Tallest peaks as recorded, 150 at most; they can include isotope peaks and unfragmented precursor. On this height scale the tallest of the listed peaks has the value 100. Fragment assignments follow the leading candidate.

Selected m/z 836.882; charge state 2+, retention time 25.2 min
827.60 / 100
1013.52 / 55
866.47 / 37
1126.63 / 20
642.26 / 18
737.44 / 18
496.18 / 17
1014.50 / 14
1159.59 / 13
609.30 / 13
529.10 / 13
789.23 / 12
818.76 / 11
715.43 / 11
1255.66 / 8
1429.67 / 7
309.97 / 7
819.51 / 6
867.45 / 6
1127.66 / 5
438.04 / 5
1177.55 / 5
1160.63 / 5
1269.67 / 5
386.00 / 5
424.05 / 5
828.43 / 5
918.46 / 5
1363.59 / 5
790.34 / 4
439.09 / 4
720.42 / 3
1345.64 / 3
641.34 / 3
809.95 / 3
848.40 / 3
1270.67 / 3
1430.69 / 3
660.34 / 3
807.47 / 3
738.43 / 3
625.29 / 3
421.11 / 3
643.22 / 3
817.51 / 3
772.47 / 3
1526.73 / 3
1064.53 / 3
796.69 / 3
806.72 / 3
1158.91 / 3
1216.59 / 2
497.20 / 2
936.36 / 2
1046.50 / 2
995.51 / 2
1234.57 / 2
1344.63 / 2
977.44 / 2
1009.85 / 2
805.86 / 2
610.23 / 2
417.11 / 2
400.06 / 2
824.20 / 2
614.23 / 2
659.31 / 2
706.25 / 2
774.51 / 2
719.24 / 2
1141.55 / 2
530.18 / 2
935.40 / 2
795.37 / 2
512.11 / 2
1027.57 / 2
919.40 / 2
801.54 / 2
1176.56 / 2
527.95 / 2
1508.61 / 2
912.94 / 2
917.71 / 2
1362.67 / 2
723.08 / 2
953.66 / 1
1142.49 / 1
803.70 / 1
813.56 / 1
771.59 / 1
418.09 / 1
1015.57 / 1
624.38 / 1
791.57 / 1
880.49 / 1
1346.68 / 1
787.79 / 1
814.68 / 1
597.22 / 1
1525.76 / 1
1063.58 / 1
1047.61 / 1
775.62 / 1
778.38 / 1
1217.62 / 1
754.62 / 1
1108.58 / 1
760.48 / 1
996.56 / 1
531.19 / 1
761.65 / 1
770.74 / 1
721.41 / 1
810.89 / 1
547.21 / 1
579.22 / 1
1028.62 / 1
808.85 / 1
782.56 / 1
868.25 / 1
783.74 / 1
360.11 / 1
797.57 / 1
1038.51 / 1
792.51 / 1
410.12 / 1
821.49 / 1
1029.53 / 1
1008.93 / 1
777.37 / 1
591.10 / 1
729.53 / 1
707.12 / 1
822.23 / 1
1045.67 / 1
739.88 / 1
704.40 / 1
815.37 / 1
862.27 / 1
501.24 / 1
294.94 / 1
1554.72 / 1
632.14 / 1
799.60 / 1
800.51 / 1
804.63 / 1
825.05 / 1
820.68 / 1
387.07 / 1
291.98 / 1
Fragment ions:
496.18  y4
609.30  y5 +L
737.44  y6 +Q
866.47  y7 +E
1013.52  y8 +F
1126.63  y9 +L
1255.66  y10 +E
1429.67  y11 +C(+71.04)
715.43  y11++
772.47  y12++ +N
660.34  b5
807.47  b6 +F
936.36  b7 +E
1064.53  b8 +Q
1177.55  b9 +L
1234.57  b10 +G
1363.59  b11 +E
720.42  y6-NH3
848.40  y7-H2O
995.51  y8-H2O
529.10  b4-H2O
642.26  b5-H2O
789.23  b6-H2O
918.46  b7-H2O
1046.50  b8-H2O
1159.59  b9-H2O
1216.59  b10-H2O
1345.64  b11-H2O
827.60  precursor-H2O++
497.20  y4 isotope
610.23  y5 isotope
721.41  y6-NH3 isotope
738.43  y6 isotope
867.45  y7 isotope
996.56  y8-H2O isotope
1014.50  y8 isotope
1047.61  b8-H2O isotope
1127.66  y9 isotope
1430.69  y11 isotope
Candidate sequences:
1) Q(+0.98)NC(+71.04)ELFEQLGEYK 90%
2) QN(+0.98)C(+71.04)ELFEQLGEYK 5%
The fragments leave the site open.
Mods: deamidation on Q1 and propionamide on C3; Elemental formula: C73H109N17O26S; Matched intensity: 67%; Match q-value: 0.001; Observed mass: 1671.749 Da; Stretches of unproven order: Y12-K13

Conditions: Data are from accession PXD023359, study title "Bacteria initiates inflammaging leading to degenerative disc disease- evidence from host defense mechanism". Biological source: Homo sapiens. Sample conditions: clinical group: normal disc. Protease for the digest: trypsin. Peptides were fragmented with CID and the spectra were recorded on LTQ Orbitrap Velos. Low-resolution MS/MS; allow 0.5 m/z on fragment masses.